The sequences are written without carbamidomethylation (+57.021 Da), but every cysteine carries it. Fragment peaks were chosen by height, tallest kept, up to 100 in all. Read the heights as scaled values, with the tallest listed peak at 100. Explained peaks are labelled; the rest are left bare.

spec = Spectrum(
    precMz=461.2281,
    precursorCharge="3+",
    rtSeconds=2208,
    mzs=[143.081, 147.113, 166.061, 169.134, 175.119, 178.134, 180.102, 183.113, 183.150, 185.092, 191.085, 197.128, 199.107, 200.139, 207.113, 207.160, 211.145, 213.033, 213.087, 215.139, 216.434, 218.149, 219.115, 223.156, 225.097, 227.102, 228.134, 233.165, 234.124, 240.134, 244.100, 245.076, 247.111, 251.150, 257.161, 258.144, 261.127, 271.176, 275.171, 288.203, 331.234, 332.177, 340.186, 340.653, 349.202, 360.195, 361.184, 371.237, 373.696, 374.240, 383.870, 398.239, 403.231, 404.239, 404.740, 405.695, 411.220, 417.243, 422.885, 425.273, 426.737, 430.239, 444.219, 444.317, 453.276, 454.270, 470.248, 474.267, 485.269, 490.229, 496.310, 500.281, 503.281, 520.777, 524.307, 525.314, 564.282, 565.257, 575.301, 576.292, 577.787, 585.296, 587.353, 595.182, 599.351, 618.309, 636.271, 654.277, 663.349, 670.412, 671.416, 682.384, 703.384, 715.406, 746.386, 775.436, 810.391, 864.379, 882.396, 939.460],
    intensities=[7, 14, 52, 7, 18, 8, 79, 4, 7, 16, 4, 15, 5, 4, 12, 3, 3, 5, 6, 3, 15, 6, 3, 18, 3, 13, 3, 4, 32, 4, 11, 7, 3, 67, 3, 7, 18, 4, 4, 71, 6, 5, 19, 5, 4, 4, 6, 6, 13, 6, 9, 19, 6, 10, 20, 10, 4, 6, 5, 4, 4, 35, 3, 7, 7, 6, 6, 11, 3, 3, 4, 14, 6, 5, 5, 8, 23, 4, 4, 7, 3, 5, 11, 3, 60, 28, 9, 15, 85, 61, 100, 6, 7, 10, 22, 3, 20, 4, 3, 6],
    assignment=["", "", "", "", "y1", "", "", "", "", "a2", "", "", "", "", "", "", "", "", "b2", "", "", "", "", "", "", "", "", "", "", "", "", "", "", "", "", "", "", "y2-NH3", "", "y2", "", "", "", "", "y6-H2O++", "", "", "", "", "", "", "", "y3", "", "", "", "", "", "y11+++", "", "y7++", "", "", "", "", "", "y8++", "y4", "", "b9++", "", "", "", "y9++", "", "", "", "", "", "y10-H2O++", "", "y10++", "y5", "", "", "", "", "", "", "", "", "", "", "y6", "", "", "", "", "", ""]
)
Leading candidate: DPETSHQLADLR (probable)
Molecular formula: C57H92N18O22
Calculated mass: 1380.6634 Da
Bond coverage: 11 of 11
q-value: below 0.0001
From protein: Serine hydroxymethyltransferase, mitochondrial (SHMT2, Q3SZ20)
Observed mass: 1380.662 Da

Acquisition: Sample origin: Bos taurus. Sample conditions: material: testes parenchyma. Proteins were subjected to digestion with trypsin. Acquired on Q Exactive with HCD.